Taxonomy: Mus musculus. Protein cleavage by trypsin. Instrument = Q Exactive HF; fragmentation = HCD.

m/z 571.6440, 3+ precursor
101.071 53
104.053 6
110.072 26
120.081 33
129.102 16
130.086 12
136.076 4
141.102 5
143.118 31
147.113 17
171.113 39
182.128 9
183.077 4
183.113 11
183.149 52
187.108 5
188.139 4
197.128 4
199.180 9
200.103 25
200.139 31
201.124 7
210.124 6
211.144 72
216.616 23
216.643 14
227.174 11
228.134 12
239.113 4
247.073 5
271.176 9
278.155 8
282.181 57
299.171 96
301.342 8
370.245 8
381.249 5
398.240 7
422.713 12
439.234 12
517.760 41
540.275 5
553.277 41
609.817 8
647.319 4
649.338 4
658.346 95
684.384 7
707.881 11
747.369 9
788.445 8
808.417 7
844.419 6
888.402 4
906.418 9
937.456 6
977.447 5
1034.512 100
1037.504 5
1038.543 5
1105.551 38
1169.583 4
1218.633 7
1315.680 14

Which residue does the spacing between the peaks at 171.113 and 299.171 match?
Delta = 128.058; match: glutamine (Q) (residue mass 128.059).

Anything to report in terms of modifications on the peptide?
No modifications to list.

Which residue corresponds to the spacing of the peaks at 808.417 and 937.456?
Taking the difference yields 129.039, in agreement with glutamate (E), residue mass 129.043.

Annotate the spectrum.
147.113 (y(1) +K), 278.155 (y(2) +M), 808.417 (y(7)), 937.456 (y(8) +E), 1034.512 (y(9) +P), 517.760 (y(9)²⁺), 1105.551 (y(10) +A), 553.277 (y(10)²⁺), 1218.633 (y(11) +L), 609.817 (y(11)²⁺), 1315.680 (y(12) +P), 658.346 (y(12)²⁺), 707.881 (y(13)²⁺ +V), 171.113 (b(2) +VA), 299.171 (b(3) +Q), 398.240 (b(4) +V), 129.102 (y(1)-H2O), 130.086 (y(1)-NH3), 649.338 (y(12)-H2O²⁺), 143.118 (a(2)), 271.176 (a(3)), 370.245 (a(4)), 183.149 (PL-CO internal), 197.128 (VP internal), 200.103 (AQ internal), 200.139 (QV-CO internal), 211.144 (PL internal), 228.134 (QV internal), 282.181 (PLA internal), 381.249 (VPLA internal), 101.071 (imm. Q), 104.053 (imm. M)

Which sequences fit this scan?
VAQVPLAPECSRAIMK, 0.99

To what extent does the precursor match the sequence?
The mass error is -0.7 ppm, as the calculated m/z is 571.6444.

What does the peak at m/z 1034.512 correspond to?
The m/z 1034.512 peak is y(9), meaning the last 9 residues (PECSRAIMK), charge 1+.